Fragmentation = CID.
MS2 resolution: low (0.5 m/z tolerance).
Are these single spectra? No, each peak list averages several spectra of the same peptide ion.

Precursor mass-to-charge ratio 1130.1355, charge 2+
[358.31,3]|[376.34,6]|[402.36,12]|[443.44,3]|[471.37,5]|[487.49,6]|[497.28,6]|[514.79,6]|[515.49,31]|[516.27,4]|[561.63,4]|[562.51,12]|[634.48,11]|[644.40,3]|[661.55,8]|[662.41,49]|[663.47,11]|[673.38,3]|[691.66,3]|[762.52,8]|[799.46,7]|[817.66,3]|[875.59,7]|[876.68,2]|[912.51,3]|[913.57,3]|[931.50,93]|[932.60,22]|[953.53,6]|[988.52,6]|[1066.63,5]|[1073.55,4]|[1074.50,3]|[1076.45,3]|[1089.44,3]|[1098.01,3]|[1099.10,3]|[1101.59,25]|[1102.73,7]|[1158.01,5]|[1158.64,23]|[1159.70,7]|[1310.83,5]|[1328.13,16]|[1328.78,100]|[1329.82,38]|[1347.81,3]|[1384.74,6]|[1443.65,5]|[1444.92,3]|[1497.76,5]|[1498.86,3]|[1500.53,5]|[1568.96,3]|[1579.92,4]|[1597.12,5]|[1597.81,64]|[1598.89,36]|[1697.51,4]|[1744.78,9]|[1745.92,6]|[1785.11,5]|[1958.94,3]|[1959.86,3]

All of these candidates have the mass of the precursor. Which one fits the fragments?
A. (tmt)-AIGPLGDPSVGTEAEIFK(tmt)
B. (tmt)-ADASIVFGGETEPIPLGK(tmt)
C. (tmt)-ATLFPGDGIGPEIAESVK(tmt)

Answer C: (tmt)-ATLFPGDGIGPEIAESVK(tmt). How many b and y ions match? 4 for A, 4 for B and 24 for C.

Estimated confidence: very high, 99%
Interpreted peaks:
376.34  y_1+
562.51  y_3+
762.52  y_5+
875.59  y_6+
1328.78  y_11+
1443.65  y_12+
1597.81  y_14+
1744.78  y_15+
1958.94  y_17+
402.36  b_2+
515.49  b_3+
662.41  b_4+
931.50  b_7+
988.52  b_8+
1384.74  b_12+
1497.76  b_13+
1568.96  b_14+
358.31  y_1-H2O+
673.38  y_4-H2O+
1310.83  y_11-H2O+
1579.92  y_14-H2O+
497.28  b_3-H2O+
644.40  b_4-H2O+
913.57  b_7-H2O+
487.49  a_3+
634.48  a_4+
1073.55  a_9+
1101.59  y_8+ or b_9+
1158.64  y_9+ or b_10+
663.47  b_4+ isotope
876.68  y_6+ isotope
932.60  b_7+ isotope
1329.82  y_11+ isotope
1498.86  b_13+ isotope
1598.89  y_14+ isotope
1745.92  y_15+ isotope
1959.86  y_17+ isotope